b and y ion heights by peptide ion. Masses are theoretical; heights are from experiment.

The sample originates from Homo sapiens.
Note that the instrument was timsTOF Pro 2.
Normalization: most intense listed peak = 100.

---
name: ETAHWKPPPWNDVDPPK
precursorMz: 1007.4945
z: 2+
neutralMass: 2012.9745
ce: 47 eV
ions:
- [341.218, 80.1, "y3"]
- [439.194, 33.9, "b4"]
- [456.245, 70.9, "y4"]
- [625.273, 100.0, "b5"]
- [670.341, 34.3, "y6"]
- [753.368, 25.1, "b6"]
- [784.384, 35.1, "y7"]
- [850.421, 35.9, "b7"]
- [1261.621, 35.4, "y11"]
- [1575.795, 16.3, "y13"]
- [1673.771, 35.9, "b14"]

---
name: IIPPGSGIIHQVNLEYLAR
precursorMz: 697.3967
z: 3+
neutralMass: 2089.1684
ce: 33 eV
ions:
- [227.175, 17.1, "b2"]
- [246.156, 12.3, "y2"]
- [522.303, 41.4, "y4"]
- [553.304, 25.0, "y9^2"]
- [606.859, 21.5, "b12^2"]
- [621.833, 19.6, "y10^2"]
- [622.356, 100.0, "b7"]
- [651.346, 9.2, "y5"]
- [678.375, 2.1, "y11^2"]
- [764.430, 30.2, "y6"]
- [806.944, 20.8, "y14^2"]
- [835.455, 34.0, "y15^2"]
- [878.473, 24.6, "y7"]
- [883.981, 58.6, "y16^2"]
- [932.507, 66.7, "y17^2"]
- [977.541, 25.6, "y8"]
- [1105.600, 18.8, "y9"]
- [1242.659, 17.5, "y10"]
- [1355.743, 11.5, "y11"]

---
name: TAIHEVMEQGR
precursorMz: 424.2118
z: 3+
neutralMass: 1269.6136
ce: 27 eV
ions:
- [360.199, 27.5, "y3"]
- [423.235, 79.4, "b4"]
- [489.242, 58.4, "y4"]
- [493.230, 47.7, "y8^2"]
- [549.772, 38.9, "y9^2"]
- [552.278, 38.9, "b5"]
- [585.290, 41.6, "y10^2"]
- [620.282, 100.0, "y5"]
- [651.346, 65.6, "b6"]
- [719.350, 69.1, "y6"]
- [782.387, 41.2, "b7"]
- [848.393, 32.1, "y7"]
- [911.429, 38.2, "b8"]
- [985.452, 28.2, "y8"]

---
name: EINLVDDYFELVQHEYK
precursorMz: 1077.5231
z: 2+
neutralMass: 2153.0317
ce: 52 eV
ions:
- [243.134, 87.5, "b2"]
- [310.176, 52.6, "y2"]
- [357.177, 100.0, "b3"]
- [439.219, 54.5, "y3"]
- [470.261, 62.7, "b4"]
- [569.329, 38.7, "b5"]
- [576.278, 71.3, "y4"]
- [684.356, 83.3, "b6"]
- [704.336, 86.1, "y5"]
- [799.383, 54.5, "b7"]
- [803.405, 13.9, "y6"]
- [916.489, 51.7, "y7"]
- [962.447, 32.5, "b8"]
- [1045.531, 56.4, "y8"]
- [1109.515, 16.7, "b9"]
- [1192.600, 41.6, "y9"]
- [1238.558, 26.8, "b10"]
- [1355.663, 33.0, "y10"]
- [1470.690, 4.3, "y11"]
- [1585.717, 28.7, "y12"]
- [1684.785, 4.3, "y13"]

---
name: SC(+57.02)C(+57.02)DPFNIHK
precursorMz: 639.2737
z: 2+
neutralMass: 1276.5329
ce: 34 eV
ions:
- [248.070, 22.4, "b2"]
- [511.299, 7.1, "y4"]
- [523.128, 54.7, "b4"]
- [755.420, 100.0, "y6"]
- [870.447, 28.7, "y7"]
- [881.292, 29.1, "b7"]
- [1030.477, 15.7, "y8"]

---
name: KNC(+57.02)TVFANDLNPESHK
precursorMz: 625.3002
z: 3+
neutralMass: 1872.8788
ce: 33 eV
ions:
- [371.204, 56.6, "y3"]
- [504.223, 55.3, "b4"]
- [562.770, 50.9, "y10^2"]
- [597.299, 100.0, "y5"]
- [603.292, 76.7, "b5"]
- [636.304, 64.8, "y11^2"]
- [711.342, 47.8, "y6"]
- [750.360, 30.2, "b6"]
- [821.397, 34.0, "b7"]
- [824.426, 48.4, "y7"]
- [935.440, 77.3, "b8"]
- [939.453, 57.2, "y8"]
- [1050.467, 5.7, "b9"]
- [1053.496, 34.6, "y9"]
- [1124.533, 52.2, "y10"]
- [1163.551, 25.8, "b10"]

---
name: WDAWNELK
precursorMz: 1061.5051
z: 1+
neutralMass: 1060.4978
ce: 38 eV
ions:
- [503.282, 68.8, "y4"]
- [689.362, 76.0, "y5"]
- [760.399, 100.0, "y6"]
- [802.315, 63.2, "b6"]
- [915.400, 42.4, "b7"]

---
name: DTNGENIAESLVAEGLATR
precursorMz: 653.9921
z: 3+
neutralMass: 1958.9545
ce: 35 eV
ions:
- [388.146, 75.4, "b4"]
- [460.288, 63.1, "y4"]
- [517.309, 81.9, "y5"]
- [631.232, 49.1, "b6"]
- [646.352, 67.2, "y6"]
- [717.389, 100.0, "y7"]
- [744.316, 41.5, "b7"]
- [815.353, 77.2, "b8"]
- [816.457, 50.3, "y8"]
- [929.541, 56.7, "y9"]
- [944.396, 39.8, "b9"]
- [1016.573, 62.5, "y10"]
- [1031.428, 62.0, "b10"]
- [1145.616, 26.3, "y11"]

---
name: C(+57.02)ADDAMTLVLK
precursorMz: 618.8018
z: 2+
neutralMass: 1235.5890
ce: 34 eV
ions:
- [260.197, 77.5, "y2"]
- [347.102, 56.6, "b3"]
- [359.265, 100.0, "y3"]
- [462.129, 46.7, "b4"]
- [472.349, 29.1, "y4"]
- [533.166, 28.6, "b5"]
- [573.397, 52.7, "y5"]
- [704.438, 53.9, "y6"]
- [765.254, 46.7, "b7"]
- [775.475, 31.9, "y7"]
- [878.338, 30.2, "b8"]
- [890.502, 50.5, "y8"]
- [1005.529, 40.1, "y9"]
- [1076.566, 52.7, "y10"]